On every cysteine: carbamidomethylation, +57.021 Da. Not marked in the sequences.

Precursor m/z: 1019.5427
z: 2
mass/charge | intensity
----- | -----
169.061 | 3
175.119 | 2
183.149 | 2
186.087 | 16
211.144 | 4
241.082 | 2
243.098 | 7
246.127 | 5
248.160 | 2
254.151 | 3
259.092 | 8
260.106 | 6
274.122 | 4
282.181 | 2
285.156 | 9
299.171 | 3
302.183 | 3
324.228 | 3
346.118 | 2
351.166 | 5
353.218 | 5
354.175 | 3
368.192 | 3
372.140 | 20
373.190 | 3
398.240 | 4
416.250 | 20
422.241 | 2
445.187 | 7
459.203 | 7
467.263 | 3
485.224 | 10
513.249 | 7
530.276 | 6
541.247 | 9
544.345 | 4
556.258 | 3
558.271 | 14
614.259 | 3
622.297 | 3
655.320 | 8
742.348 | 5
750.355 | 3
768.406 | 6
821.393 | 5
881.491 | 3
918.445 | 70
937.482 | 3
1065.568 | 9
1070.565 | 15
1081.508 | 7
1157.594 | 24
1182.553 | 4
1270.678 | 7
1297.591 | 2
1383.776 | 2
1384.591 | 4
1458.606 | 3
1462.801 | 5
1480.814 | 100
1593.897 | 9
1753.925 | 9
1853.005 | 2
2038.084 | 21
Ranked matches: {"GQVCLPIISPENWKPATK": 0.99}
Mods: only the fixed ones; Share of listed intensity explained: 62%; Source protein: E2 ubiquitin-conjugating enzyme (NEMVEDRAFT_v1g235862, A7SRR4); Location: 83-100; Measured neutral mass: 2037.071 Da; Residues the ladder does not order: G1-Q2, E11-W13, P15-A16, T17-K18
Fragment assignments: 1480.81 = y13; 1157.59 = y10; 2038.08 = precursor; 416.25 = y4; 186.09 = b2; 1070.57 = y9; 558.27 = b5; 1593.90 = y14; 285.16 = b3; 1065.57 = b10; 1753.93 = y15; 541.25 = b5-NH3; 655.32 = b6; 1270.68 = y11; 445.19 = b4; 530.28 = a5; 260.11 = int(VC); 768.41 = b7; 1462.80 = y13-H2O; 246.13 = int(CL-CO); 544.35 = y5; 398.24 = y4-H2O; 274.12 = int(CL); 211.14 = int(LP); 373.19 = int(VCL); 881.49 = b8; 937.48 = b17-H2O++; 324.23 = int(LPI); 169.06 = b2-NH3; 1383.78 = y12; 1853.01 = y16; 183.15 = int(LP-CO); 248.16 = y2

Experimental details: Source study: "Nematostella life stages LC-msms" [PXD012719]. Biological source: Nematostella vectensis. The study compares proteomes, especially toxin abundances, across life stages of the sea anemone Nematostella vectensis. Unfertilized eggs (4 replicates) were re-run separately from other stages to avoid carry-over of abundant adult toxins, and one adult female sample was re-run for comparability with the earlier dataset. enzyme=trypsin. Instrument: Q Exactive. Note that fragments of known charge are reported as if singly charged.